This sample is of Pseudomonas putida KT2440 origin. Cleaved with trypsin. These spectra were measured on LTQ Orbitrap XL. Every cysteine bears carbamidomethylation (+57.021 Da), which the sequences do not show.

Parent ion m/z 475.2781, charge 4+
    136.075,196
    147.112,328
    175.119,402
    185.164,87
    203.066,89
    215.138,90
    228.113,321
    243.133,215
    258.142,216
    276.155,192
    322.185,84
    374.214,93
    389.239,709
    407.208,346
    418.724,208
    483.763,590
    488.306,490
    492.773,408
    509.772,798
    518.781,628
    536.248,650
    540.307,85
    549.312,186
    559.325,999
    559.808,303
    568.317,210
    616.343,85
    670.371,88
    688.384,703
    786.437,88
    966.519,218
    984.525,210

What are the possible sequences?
{"VKVKDTDPTILEAVLEK": "99%"}

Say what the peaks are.
- 147.112: y1
- 215.138: TI internal
- 243.133: LE internal
- 258.142: y2-H2O
- 276.155: y2
- 389.239: y3
- 483.763: b9-H2O(2+)
- 488.306: y4
- 492.773: b9(2+)
- 540.307: b10-H2O(2+)
- 549.312: b10(2+)
- 670.371: b12(2+)
- 688.384: y6
- 786.437: b7
- 966.519: b9-H2O
- 984.525: b9